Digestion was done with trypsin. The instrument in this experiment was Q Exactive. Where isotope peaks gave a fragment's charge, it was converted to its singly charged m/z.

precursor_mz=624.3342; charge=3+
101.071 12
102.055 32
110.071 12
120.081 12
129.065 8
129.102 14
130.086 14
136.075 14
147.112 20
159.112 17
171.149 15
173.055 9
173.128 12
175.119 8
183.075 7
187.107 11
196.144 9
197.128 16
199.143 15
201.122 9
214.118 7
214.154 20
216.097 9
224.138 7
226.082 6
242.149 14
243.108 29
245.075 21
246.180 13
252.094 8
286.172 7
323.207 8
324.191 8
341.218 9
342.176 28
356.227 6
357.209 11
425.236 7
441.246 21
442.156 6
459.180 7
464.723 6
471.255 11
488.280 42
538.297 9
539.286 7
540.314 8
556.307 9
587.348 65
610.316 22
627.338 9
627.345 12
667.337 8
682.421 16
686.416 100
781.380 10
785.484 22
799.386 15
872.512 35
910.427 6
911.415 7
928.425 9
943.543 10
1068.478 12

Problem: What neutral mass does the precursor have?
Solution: Neutral mass: 1869.981 Da; formula: (m/z − 1.00728) × 3.

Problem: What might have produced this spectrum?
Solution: QIVTNAGDEASVVVNQVK (99%)

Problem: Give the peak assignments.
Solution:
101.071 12 a1
102.055 32 immonium E
110.071 12 ?
120.081 12 ?
129.065 8 int AG
129.102 14 y1-18
130.086 14 y1-17
136.075 14 ?
147.112 20 y1
159.112 17 int SV-28
171.149 15 int VV-28
173.055 9 int GD
173.128 12 int VT-28
175.119 8 ?
183.075 7 ?
187.107 11 int SV
196.144 9 ?
197.128 16 ?
199.143 15 int VV
201.122 9 int VT
214.118 7 int VN
214.154 20 a2
216.097 9 int TN
224.138 7 b2-18
226.082 6 ?
242.149 14 b2
243.108 29 int NQ
245.075 21 int DE
246.180 13 y2
252.094 8 ?
286.172 7 int SVV
323.207 8 b3-18
324.191 8 b3-17
341.218 9 b3
342.176 28 int VNQ
356.227 6 y3-18
357.209 11 y3-17
425.236 7 b4-17
441.246 21 int VVNQ
442.156 6 ?
459.180 7 ?
464.723 6 ?
471.255 11 y4-17
488.280 42 y4
538.297 9 b5-18
539.286 7 b5-17
540.314 8 ?
556.307 9 b5
587.348 65 y5
610.316 22 b6-17
627.338 9 ?
627.345 12 b6
667.337 8 b7-17
682.421 16 ?
686.416 100 y6
781.380 10 b8-18
785.484 22 y7
799.386 15 b8
872.512 35 y8
910.427 6 b9-18
911.415 7 b9-17
928.425 9 b9
943.543 10 y9
1068.478 12 b11-18

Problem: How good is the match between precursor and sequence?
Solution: The expected m/z is 624.3338, making the error +0.6 ppm.

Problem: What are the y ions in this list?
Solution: y1, y2, y4, y5, y6, y7, y8 and y9.